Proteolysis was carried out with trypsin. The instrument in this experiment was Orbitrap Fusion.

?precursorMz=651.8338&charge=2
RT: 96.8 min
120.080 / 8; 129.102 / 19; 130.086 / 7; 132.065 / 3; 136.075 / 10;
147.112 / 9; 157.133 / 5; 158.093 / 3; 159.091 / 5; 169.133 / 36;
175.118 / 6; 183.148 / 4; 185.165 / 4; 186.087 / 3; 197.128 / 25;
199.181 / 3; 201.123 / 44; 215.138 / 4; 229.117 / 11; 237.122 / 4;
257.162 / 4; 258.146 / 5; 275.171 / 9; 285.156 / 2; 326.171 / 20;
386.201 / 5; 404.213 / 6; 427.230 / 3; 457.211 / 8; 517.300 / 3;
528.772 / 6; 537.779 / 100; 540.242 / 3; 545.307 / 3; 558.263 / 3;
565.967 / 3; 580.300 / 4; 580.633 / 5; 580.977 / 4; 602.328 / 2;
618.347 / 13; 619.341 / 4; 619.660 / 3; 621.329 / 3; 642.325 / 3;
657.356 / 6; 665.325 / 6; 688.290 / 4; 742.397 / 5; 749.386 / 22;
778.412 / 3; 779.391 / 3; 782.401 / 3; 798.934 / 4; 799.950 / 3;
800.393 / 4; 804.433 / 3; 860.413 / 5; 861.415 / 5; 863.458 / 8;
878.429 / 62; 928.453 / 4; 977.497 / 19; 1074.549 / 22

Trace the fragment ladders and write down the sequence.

The precursor's neutral mass is 1301.653 Da, given m/z 651.8338 and charge 2+.

In the y series, reading runs from the C-terminus and begins at water plus a proton (19.018):
y1 147.112: +128.094 = K
y2 275.171: +128.059 = Q
y3 404.213: +129.042 = E
y4 517.300: +113.087 = L/I
y5 618.347: +101.047 = T
y6 749.386: +131.039 = M
y7 878.429: +129.043 = E
y8 977.497: +99.068 = V
y9 1074.549: +97.052 = P
What is left from the last y ion to MH+: 228.11 = a gap that may be D + L/I, or E + V, or M + P (this step gives no order)

b ladder from the N-terminus, baseline proton = 1.007:
b2 229.117: +228.110 = a gap that may be D + L/I, or E + V, or M + P (this step gives no order)
b3 326.171: +97.054 = P

Combined: <228.110>PVEMTLEQK. These steps give only the mass of each gap. Mass does not tell L from I, so L stands for either.

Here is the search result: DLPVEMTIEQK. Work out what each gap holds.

DL weighs 228.111, for the gap of 228.110.
Total: 1301.654 Da calculated, 1301.653 Da from the precursor.

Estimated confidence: 99%
Peak identities: 147.112 -> y1 | 275.171 -> y2 | 404.213 -> y3 | 517.300 -> y4 | 618.347 -> y5 | 749.386 -> y6 | 878.429 -> y7 | 977.497 -> y8 | 1074.549 -> y9 | 537.779 -> y9²⁺ | 229.117 -> b2 | 326.171 -> b3 | 129.102 -> y1-H2O | 130.086 -> y1-NH3 | 257.162 -> y2-H2O | 258.146 -> y2-NH3 | 386.201 -> y3-H2O | 860.413 -> y7-H2O | 528.772 -> y9-H2O²⁺ | 201.123 -> a2 | 169.133 -> PV-CO internal | 197.128 -> PV internal | 215.138 -> TI internal | 457.211 -> PVEM internal | 558.263 -> PVEMT internal | 861.415 -> y7-H2O iso1